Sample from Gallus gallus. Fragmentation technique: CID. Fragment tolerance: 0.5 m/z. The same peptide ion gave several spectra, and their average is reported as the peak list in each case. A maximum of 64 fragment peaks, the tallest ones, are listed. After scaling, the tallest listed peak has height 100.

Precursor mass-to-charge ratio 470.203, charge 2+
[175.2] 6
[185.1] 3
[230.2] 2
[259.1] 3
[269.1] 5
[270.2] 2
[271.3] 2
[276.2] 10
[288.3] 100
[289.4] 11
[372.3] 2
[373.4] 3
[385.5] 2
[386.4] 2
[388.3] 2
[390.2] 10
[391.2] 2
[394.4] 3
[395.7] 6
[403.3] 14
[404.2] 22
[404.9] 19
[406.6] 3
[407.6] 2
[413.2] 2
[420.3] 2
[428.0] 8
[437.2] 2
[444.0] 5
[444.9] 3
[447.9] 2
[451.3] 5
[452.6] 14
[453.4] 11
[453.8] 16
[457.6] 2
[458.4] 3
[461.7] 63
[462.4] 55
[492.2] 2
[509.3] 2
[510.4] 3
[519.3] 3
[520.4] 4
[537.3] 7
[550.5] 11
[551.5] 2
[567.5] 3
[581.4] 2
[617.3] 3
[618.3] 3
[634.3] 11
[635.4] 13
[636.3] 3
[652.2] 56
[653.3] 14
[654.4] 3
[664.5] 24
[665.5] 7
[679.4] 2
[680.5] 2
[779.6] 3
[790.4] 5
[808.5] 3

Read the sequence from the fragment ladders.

Given a precursor m/z of 470.203 and a charge of 2+, the neutral mass equals 938.391 Da.

y series | from C-terminus | start H2O + H+ (19.018):
y1 175.2: +156.2 = R
y2 288.3: +113.1 = L/I
y3 403.3: +115.0 = D
y4 550.5: +147.2 = F
y5 664.5: +114.0 = N
MH+ minus the last y ion: 274.9 = a gap that could be F + K/Q, or K/Q + M(+15.99)

b series, reading in from the N-terminus, initial value a proton (1.007):
b2 276.2: +275.2 = a gap that could be F + K/Q, or K/Q + M(+15.99)
b3 390.2: +114.0 = N
b4 537.3: +147.1 = F
b5 652.2: +114.9 = D
Between the last b ion and the whole peptide (MH+ - H2O): 269.2 = a gap that could be L/I + R

Sequence with mass gaps: <275.2>NFDLR. Each L may be isoleucine.

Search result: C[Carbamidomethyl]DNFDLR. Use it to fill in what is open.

275.2: C[Carbamidomethyl]D, 275.058 by calculation
Its calculated mass is 938.392 Da, and the precursor gives 938.391.

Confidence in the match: secure, 99%
Peak labels:
| m/z | ion |
|---|---|
| 175.2 | y1 |
| 271.3 | y2-17 |
| 276.2 | b2 |
| 288.3 | y2 |
| 390.2 | b3 |
| 391.2 | b3 M+1 |
| 403.3 | y3 |
| 509.3 | a4 |
| 519.3 | b4-18 |
| 537.3 | b4 |
| 550.5 | y4 |
| 551.5 | y4 M+1 |
| 634.3 | b5-18 |
| 652.2 | b5 |
| 653.3 | b5 M+1 |
| 664.5 | y5 |
| 665.5 | y5 M+1 |